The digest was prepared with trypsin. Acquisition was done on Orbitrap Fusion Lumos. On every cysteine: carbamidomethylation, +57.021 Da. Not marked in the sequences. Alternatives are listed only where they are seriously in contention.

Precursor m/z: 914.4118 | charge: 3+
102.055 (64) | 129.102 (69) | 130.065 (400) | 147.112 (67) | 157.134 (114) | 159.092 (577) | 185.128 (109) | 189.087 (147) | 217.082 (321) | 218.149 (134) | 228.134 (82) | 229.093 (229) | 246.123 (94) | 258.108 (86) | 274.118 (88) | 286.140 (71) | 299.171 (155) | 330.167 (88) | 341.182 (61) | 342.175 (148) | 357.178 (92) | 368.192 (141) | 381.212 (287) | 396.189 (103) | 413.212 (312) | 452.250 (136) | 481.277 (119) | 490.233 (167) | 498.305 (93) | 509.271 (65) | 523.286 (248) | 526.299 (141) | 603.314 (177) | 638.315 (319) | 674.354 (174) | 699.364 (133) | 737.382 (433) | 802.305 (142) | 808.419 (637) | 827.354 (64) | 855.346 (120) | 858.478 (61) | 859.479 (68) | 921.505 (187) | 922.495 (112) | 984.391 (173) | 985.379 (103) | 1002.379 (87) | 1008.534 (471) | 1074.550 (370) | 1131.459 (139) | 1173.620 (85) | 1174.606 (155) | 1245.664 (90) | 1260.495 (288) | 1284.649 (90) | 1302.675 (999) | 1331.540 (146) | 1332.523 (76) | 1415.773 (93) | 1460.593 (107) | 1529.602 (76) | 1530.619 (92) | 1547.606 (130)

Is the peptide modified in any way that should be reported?
None to report.

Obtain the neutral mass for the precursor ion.
2740.214 Da, where the mass equals 3 times (m/z − 1.00728).

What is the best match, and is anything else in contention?
  SEIESDGHEFEAESWSLAVDAAYAK: near certain

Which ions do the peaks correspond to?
[(808.42, "y8"), (159.09, "imm. W"), (1008.53, "y10"), (737.38, "y7"), (217.08, "b2"), (638.32, "y6"), (1260.50, "b11"), (381.21, "y3"), (523.29, "y5"), (921.51, "y9"), (984.39, "b9"), (189.09, "a2"), (1331.54, "b12"), (1131.46, "b10"), (452.25, "y4"), (218.15, "y2"), (1547.61, "b14"), (855.35, "b8"), (157.13, "int LA-CO"), (185.13, "int LA"), (1460.59, "b13"), (246.12, "int SW-CO"), (1530.62, "b14-H2O+i"), (357.18, "int AVDA"), (274.12, "int SW"), (330.17, "b3"), (258.11, "int DAA"), (1529.60, "b14-H2O"), (286.14, "int AVD"), (129.10, "y1-H2O"), (147.11, "y1"), (102.06, "imm. E"), (827.35, "a8")]

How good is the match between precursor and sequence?
Referenced to the computed m/z of 914.4120, the error is -0.2 ppm.